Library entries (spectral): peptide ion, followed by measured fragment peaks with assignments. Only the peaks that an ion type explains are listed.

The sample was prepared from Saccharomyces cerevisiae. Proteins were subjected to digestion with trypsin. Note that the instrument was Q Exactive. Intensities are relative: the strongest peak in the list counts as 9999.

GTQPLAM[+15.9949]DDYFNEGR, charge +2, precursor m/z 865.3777
```text
ion 136.075: 1433 <imm. Y>,
ion 141.065: 9062 <b2-H2O+>,
ion 158.092: 3242 <y1-NH3+>,
ion 175.118: 1843 <y1+>,
ion 183.149: 6562 <int(PL-CO)>,
ion 211.144: 4416 <int(PL)>,
ion 232.140: 4055 <y2+>,
ion 269.123: 4797 <b3-H2O+>,
ion 282.180: 3110 <int(PLA)>,
ion 287.134: 1745 <b3+>,
ion 361.182: 867 <y3+>,
ion 384.187: 914 <b4+>,
ion 475.223: 2907 <y4+>,
ion 544.243: 895 <int(PLAM[+15.9949]D)>,
ion 622.288: 2961 <y5+>,
ion 690.316: 793 <y12-CH4SO++>,
ion 722.311: 7489 <y12++>,
ion 785.352: 5854 <y6+>,
ion 900.378: 5292 <y7+>,
ion 1015.407: 6713 <y8+>,
ion 1098.443: 4445 <y9-CH4SO+>,
ion 1162.440: 3801 <y9+>,
ion 1169.479: 8124 <y10-CH4SO+>,
ion 1233.477: 8095 <y10+>,
ion 1346.553: 1935 <y11+>,
ion 1379.618: 9999 <y12-CH4SO+>,
ion 1443.611: 7406 <y12+>
```
Confidence in the match: high

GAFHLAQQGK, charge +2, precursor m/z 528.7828
```text
ion 84.045: 2276 <imm. Q-NH3>,
ion 84.081: 6552 <imm. K-NH3>,
ion 86.097: 9999 <imm. L/I>,
ion 101.071: 3625 <a2+>,
ion 110.071: 9594 <imm. H>,
ion 120.081: 9799 <imm. F>,
ion 129.065: 1205 <b2+>,
ion 129.102: 7978 <y1-H2O+>,
ion 130.086: 1780 <y1-NH3+>,
ion 147.112: 3039 <y1+>,
ion 186.123: 1363 <y2-H2O+>,
ion 204.133: 3855 <y2+>,
ion 251.150: 1705 <int(HL)>,
ion 285.133: 2376 <int(FH)>,
ion 314.180: 1463 <y3-H2O+>,
ion 315.164: 2563 <y3-NH3+>,
ion 332.192: 2756 <y3+>,
ion 385.197: 3896 <a4+>,
ion 391.218: 6894 <y7++>,
ion 413.191: 4052 <b4+>,
ion 443.225: 1694 <y4-NH3+>,
ion 460.249: 1228 <y4+>,
ion 464.752: 1960 <y8++>,
ion 498.281: 2171 <a5+>,
ion 526.275: 3452 <b5+>,
ion 531.287: 7450 <y5+>,
ion 597.312: 2563 <b6+>,
ion 644.373: 8110 <y6+>,
ion 725.373: 1987 <b7+>,
ion 781.430: 3542 <y7+>
```
Confidence in the match: high

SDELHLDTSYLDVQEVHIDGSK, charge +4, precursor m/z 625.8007
```text
ion 203.065: 2771 <b2+>,
ion 291.165: 4011 <y3+>,
ion 472.202: 2673 <int(DVQE)>,
ion 519.279: 2721 <y5+>,
ion 556.288: 3501 <y10++>,
ion 613.806: 2618 <y11++>,
ion 614.307: 2664 <y11++ iso1>,
ion 656.336: 9999 <y6+>,
ion 695.330: 3569 <b6+>,
ion 755.403: 7997 <y7+>,
ion 884.449: 7577 <y8+>,
ion 911.403: 3239 <b8+>,
ion 980.424: 7293 <b9-H2O+>,
ion 1012.497: 3327 <y9+>
```
Confidence in the match: high